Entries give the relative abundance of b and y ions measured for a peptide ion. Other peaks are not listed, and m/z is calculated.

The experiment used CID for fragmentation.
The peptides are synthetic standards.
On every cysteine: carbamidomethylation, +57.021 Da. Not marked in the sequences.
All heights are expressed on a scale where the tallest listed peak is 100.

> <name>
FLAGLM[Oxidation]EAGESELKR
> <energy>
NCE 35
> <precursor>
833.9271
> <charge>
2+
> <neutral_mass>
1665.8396
mass/charge    Height         ion
============================================
261.160        3.8            b2
332.197        7.7            b3
416.298        11.5           y3
502.302        7.7            b5
545.341        7.7            y4
583.280        7.7            y10^2
632.373        34.6           y5
639.822        7.7            y11^2
649.338        7.7            b6
668.332        38.5           y12^2
703.851        100.0          y13^2
760.393        15.4           y14^2
761.415        15.4           y6
778.380        11.5           b7
818.437        46.1           y7
889.474        38.5           y8
1018.516       38.5           y9
1035.482       7.7            b10
1165.552       38.5           y10
1278.636       3.8            y11
1335.657       15.4           y12
1406.694       15.4           y13
1492.735       3.8            b14
1519.778       15.4           y14

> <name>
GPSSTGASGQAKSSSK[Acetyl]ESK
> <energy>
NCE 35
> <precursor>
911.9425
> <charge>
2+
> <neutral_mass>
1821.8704
mass/charge    Height         ion
============================================
363.187        4.0            y3
515.252        2.0            b12^2
533.293        11.0           y4
558.252        4.0            b7
561.293        6.0            y10^2
589.804        10.0           y11^2
602.284        4.0            b14^2
620.325        18.0           y5
633.320        17.0           y12^2
645.284        7.0            b8
645.800        1.0            b15^2
668.839        6.0            y13^2
697.350        22.0           y14^2
702.305        3.0            b9
707.357        45.0           y6
730.852        4.0            b16^2
747.873        34.0           y15^2
791.389        46.0           y16^2
794.389        100.0          y7
795.374        45.0           b17^2
830.364        27.0           b10
834.905        51.0           y17^2
838.890        3.0            b18^2
883.432        11.0           y18^2
901.401        4.0            b11
922.484        24.0           y8
993.521        60.0           y9
1029.496       42.0           b12
1116.528       9.0            b13
1121.580       19.0           y10
1178.601       65.0           y11
1203.560       16.0           b14
1265.633       100.0          y12
1290.592       9.0            b15
1336.670       19.0           y13
1393.692       37.0           y14
1460.698       14.0           b16
1494.740       14.0           y15
1581.771       4.0            y16
1589.740       25.0           b17
1668.803       4.0            y17
1676.772       4.0            b18

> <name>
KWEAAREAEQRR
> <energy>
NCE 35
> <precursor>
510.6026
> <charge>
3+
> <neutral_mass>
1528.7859
mass/charge    Height         ion
============================================
158.094        1.0            b2^2
175.119        20.0           y1
230.143        25.0           y3^2
315.182        2.0            b2
330.183        30.0           y5^2
331.220        1.0            y2
394.704        4.0            y6^2
444.224        3.0            b3
459.279        9.0            y3
471.743        5.0            b8^2
472.755        3.0            y7^2
536.265        4.0            b9^2
543.792        16.0           y9^2
588.321        2.0            y4
600.294        12.0           b10^2
608.313        42.0           y10^2
659.358        2.0            y5
678.344        67.0           b11^2
701.353        100.0          y11^2
871.442        8.0            b7
944.502        1.0            y7
1071.522       8.0            b9

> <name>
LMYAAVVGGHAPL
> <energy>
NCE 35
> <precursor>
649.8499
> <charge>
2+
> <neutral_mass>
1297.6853
mass/charge    Height         ion
============================================
229.155        28.0           y2
245.132        2.0            b2
276.150        1.0            y6^2
300.192        13.0           y3
408.195        14.0           b3
410.737        2.0            y9^2
437.251        9.0            y4
446.256        2.0            y10^2
479.232        12.0           b4
494.272        21.0           y5
500.258        8.0            b10^2
527.788        9.0            y11^2
535.776        15.0           b11^2
550.269        47.0           b5
551.294        100.0          y6
584.303        79.0           b12^2
593.308        17.0           y12^2
748.406        64.0           b7
749.430        78.0           y8
805.428        24.0           b8
820.468        26.0           y9
862.449        6.0            b9
891.505        38.0           y10
999.508        21.0           b10
1054.568       3.0            y11
1070.545       79.0           b11
1167.598       2.0            b12

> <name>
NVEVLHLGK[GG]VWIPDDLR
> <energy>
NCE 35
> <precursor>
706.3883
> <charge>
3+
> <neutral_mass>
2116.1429
mass/charge    Height         ion
============================================
214.119        3.0            b2
288.203        11.0           y2
308.158        1.0            y5^2
343.161        8.0            b3
364.701        1.0            y6^2
403.230        2.0            y3
442.230        4.0            b4
457.740        2.0            y7^2
507.274        2.0            y8^2
518.257        3.0            y4
552.812        4.0            b9^2
555.314        5.0            b5
602.346        23.0           b10^2
615.310        100.0          y5
628.343        7.0            y9^2
656.854        3.0            y10^2
692.373        9.0            b6
695.385        21.0           b11^2
728.394        28.0           y6
751.928        94.0           b12^2
781.926        5.0            y12^2
805.457        7.0            b7
838.468        7.0            y13^2
857.967        2.0            b14^2
862.478        11.0           b8
888.002        10.0           y14^2
914.473        34.0           y7
915.481        28.0           b15^2
952.523        38.0           y15^2
972.023        3.0            b16^2
1013.541       6.0            y8
1104.616       4.0            b9
1203.684       4.0            b10
1502.848       2.0            b12

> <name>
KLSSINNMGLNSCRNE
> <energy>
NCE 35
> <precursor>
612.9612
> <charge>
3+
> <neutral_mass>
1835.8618
mass/charge    Height         ion
============================================
242.186        5.6            b2
262.103        5.6            y2
329.218        5.6            b3
333.137        8.3            y5^2
379.214        8.3            b7^2
390.159        44.4           y6^2
416.250        5.6            b4
418.204        19.4           y3
444.734        30.6           b8^2
446.701        16.7           y7^2
473.245        19.4           b9^2
475.211        22.2           y8^2
529.334        86.1           b5
540.732        11.1           y9^2
578.235        72.2           y4
586.808        86.1           b11^2
597.753        63.9           y10^2
630.324        33.3           b12^2
643.377        8.3            b6
654.775        11.1           y11^2
665.267        72.2           y5
710.340        13.9           b13^2
711.317        5.6            y12^2
754.833        5.6            y13^2
757.420        36.1           b7
779.310        100.0          y6
788.390        50.0           b14^2
798.349        8.3            y14^2
845.412        72.2           b15^2
854.891        19.4           y15^2
888.461        25.0           b8
892.394        8.3            y7
945.482        36.1           b9
949.416        36.1           y8
1058.566       44.4           b10
1172.609       8.3            b11

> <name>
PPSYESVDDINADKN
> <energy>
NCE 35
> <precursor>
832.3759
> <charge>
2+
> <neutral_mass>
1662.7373
mass/charge    Height         ion
============================================
261.156        8.0            y2
282.145        3.0            b3
376.183        11.0           y3
445.208        7.0            b4
447.220        7.0            y4
502.238        1.0            y9^2
545.754        2.0            y10^2
561.263        18.0           y5
574.251        28.0           b5
661.283        8.0            b6
674.347        42.0           y6
735.323        3.0            y13^2
760.351        22.0           b7
766.349        13.0           b14^2
783.850        35.0           y14^2
789.374        41.0           y7
875.378        63.0           b8
904.401        15.0           y8
990.405        100.0          b9
1003.469       6.0            y9
1090.501       21.0           y10
1103.489       30.0           b10
1217.532       20.0           b11
1219.544       8.0            y11
1288.569       22.0           b12
1382.607       5.0            y12
1403.596       90.0           b13
1469.639       6.0            y13
1531.691       2.0            b14
1566.692       3.0            y14

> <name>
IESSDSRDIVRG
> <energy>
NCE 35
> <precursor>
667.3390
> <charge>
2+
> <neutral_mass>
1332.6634
mass/charge    Height         ion
============================================
232.140        2.0            y2
243.134        4.0            b2
331.209        4.0            y3
358.214        2.0            y6^2
401.730        100.0          y7^2
444.293        42.0           y4
445.696        8.0            b8^2
459.244        3.0            y8^2
502.238        3.0            b9^2
532.225        3.0            b5
546.276        99.0           y10^2
551.772        2.0            b10^2
559.320        11.0           y5
610.797        7.0            y11^2
619.257        5.0            b6
629.823        23.0           b11^2
775.358        4.0            b7
802.453        5.0            y7
890.385        44.0           b8
1003.469       4.0            b9
1004.512       3.0            y9
1102.537       6.0            b10

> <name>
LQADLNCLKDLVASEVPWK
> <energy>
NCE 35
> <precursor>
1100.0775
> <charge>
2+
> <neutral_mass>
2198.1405
mass/charge    Height         ion
============================================
333.192        6.7            y2
428.214        6.7            b4
430.245        100.0          y3
514.792        4.4            y9^2
528.779        40.0           b9^2
529.313        46.7           y4
541.298        6.7            b5
636.353        4.4            y11^2
642.834        6.7            b11^2
655.341        4.4            b6
658.356        6.7            y5
692.369        11.1           b12^2
727.887        4.4            b13^2
745.388        33.3           y6
771.403        2.2            b14^2
772.911        8.9            y13^2
815.372        13.3           b7
816.425        62.2           y7
829.932        4.4            y14^2
835.925        4.4            b15^2
885.459        4.4            b16^2
886.474        51.1           y15^2
915.493        31.1           y8
928.456        15.6           b8
943.988        15.6           y16^2
979.506        53.3           y17^2
1027.025       11.1           b18^2
1028.578       33.3           y9
1043.536       11.1           y18^2
1056.551       26.7           b9
1143.604       40.0           y10
1171.578       20.0           b10
1271.699       24.4           y11
1284.662       20.0           b11
1383.730       37.8           b12
1384.783       48.9           y12
1454.767       20.0           b13
1541.799       6.7            b14
1544.814       13.3           y13
1658.857       11.1           y14
1670.842       26.7           b15
1769.910       86.7           b16
1771.941       44.4           y15
1886.968       2.2            y16

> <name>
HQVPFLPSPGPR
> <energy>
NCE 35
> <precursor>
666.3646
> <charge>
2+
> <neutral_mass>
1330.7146
mass/charge    Height         ion
============================================
266.125        14.0           b2
329.193        8.0            y3
365.193        20.0           b3
426.246        2.0            y4
484.272        6.0            y9^2
597.835        3.0            y11^2
609.314        2.0            b5
610.331        16.0           y6
722.398        8.0            b6
723.415        5.0            y7
870.483        2.0            y8
906.483        1.0            b8
967.536        100.0          y9
1066.604       37.0           y10
1194.663       4.0            y11